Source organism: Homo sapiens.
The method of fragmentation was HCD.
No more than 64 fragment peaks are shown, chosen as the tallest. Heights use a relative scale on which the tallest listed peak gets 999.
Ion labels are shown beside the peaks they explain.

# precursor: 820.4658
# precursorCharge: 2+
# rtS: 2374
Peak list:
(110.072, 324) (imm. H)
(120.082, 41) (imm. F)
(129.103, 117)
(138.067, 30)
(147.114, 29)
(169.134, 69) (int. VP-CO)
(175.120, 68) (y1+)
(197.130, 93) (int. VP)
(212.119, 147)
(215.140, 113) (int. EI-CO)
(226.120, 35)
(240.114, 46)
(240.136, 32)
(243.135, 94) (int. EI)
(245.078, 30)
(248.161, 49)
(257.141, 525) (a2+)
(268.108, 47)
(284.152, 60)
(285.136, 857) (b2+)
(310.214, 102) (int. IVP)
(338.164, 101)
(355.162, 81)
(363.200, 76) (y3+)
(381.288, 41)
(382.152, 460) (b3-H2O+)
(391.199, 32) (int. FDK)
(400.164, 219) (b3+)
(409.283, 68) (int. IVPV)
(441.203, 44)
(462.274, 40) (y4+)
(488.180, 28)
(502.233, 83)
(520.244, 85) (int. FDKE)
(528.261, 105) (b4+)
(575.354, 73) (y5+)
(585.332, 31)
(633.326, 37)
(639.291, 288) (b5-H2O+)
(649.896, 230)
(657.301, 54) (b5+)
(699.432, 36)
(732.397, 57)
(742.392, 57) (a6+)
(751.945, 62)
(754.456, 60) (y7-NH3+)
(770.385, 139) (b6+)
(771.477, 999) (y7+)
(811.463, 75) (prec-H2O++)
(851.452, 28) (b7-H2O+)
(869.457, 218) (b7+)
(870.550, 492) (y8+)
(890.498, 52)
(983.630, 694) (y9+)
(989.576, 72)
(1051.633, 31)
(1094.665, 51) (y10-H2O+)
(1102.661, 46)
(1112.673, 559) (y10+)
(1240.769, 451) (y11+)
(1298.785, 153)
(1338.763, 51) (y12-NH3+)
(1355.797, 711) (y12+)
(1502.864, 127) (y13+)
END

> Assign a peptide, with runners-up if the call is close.
1) HFDKEIVPVLVSTR	0.99

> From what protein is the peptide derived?
Acetyl-CoA acetyltransferase, cytosolic (ACAT2, Q9BWD1), residues 197 to 210.